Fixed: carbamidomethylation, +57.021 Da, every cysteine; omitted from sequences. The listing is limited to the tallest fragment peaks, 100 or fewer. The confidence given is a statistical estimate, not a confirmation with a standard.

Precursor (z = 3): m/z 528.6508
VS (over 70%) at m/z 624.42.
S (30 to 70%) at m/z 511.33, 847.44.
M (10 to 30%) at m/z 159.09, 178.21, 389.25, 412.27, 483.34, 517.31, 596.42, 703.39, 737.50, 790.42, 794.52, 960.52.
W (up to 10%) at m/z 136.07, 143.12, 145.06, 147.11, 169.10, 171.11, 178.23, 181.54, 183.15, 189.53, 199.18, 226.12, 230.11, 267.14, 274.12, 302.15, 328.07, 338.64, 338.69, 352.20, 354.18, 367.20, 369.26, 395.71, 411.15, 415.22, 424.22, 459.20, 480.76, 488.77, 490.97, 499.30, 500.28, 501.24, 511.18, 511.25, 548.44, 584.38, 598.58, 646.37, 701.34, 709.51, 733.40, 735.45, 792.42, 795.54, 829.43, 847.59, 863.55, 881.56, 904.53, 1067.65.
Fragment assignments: {"147.11": "y1", "389.25": "y2", "517.31": "y3", "703.39": "y4", "352.20": "y4^2+", "790.42": "y5", "395.71": "y5^2+", "847.44": "y6", "424.22": "y6^2+", "960.52": "y7", "480.76": "y7^2+", "412.27": "b4", "511.33": "b5", "624.42": "b6", "737.50": "b7", "369.26": "b7^2+", "794.52": "b8", "881.56": "b9", "499.30": "y3-H2O", "500.28": "y3-NH3", "829.43": "y6-H2O", "415.22": "y6-H2O^2+", "863.55": "b9-H2O", "483.34": "a5", "596.42": "a6", "709.51": "a7", "143.12": "internal-LG-CO", "145.06": "internal-GS", "171.11": "internal-LG", "274.12": "internal-SW", "459.20": "internal-GSWQ", "159.09": "W immonium"}
Top hit: RVVGVLLGSWQK(+114.04)K (leaning, 80%) / RVVGVLLGSWQKK(+114.04) (doubtful, 20%)
Species: Homo sapiens

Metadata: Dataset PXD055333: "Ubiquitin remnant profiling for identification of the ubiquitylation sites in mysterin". The sample is from Homo sapiens. Sample details: strain: HEK293T; material: cells; genotype: mysterin wild type overexpression; extract: K-ε-GG ubiquitin remnant peptide enrichment. Enzyme: trypsin. Which instrument and fragmentation? Orbitrap Fusion Lumos and HCD.